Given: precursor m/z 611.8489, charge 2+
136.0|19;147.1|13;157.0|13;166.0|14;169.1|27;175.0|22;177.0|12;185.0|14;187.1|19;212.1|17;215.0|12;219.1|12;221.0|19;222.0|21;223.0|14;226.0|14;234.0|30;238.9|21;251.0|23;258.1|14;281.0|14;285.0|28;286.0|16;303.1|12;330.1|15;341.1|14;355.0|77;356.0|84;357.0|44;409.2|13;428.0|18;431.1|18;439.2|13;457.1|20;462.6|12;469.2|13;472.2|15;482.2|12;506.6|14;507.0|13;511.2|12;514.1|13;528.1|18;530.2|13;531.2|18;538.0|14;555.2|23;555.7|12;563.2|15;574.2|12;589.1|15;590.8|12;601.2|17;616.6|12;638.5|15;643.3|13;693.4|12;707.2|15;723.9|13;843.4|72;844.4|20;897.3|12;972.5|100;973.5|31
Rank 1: IHESLLQVQR
Reliability: 0.99
PTMs: none
Formula: C53H91N17O16
Calculated mass: 1221.6830 Da
Mass error: +0.2 ppm
Backbone bonds with an ion: 6 of 9
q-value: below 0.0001
Protein: ABC transporter related (Tery_3394, Q10Z29)
Protein positions: 95-104
Residues whose order the peaks leave open: I1-H2, S4-L5, Q7-V8
Fragment annotation: {"y1-H2O": 157.0, "y1": 175.0, "b2": 251.0, "y2-H2O": 285.0, "y2": 303.1, "a4": 439.2, "y4": 530.2, "y5": 643.3, "b6": 693.4, "y7": 843.4, "y7 isotope": 844.4, "y8": 972.5, "y8 isotope": 973.5}

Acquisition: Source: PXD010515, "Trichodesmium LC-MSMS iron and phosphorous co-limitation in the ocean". Sample species: Trichodesmium erythraeum IMS101. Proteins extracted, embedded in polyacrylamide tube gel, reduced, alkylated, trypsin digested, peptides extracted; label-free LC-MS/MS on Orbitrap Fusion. The protease here was trypsin. Instrument: Orbitrap Fusion. The fragment scans are low resolution (about ±0.5 m/z).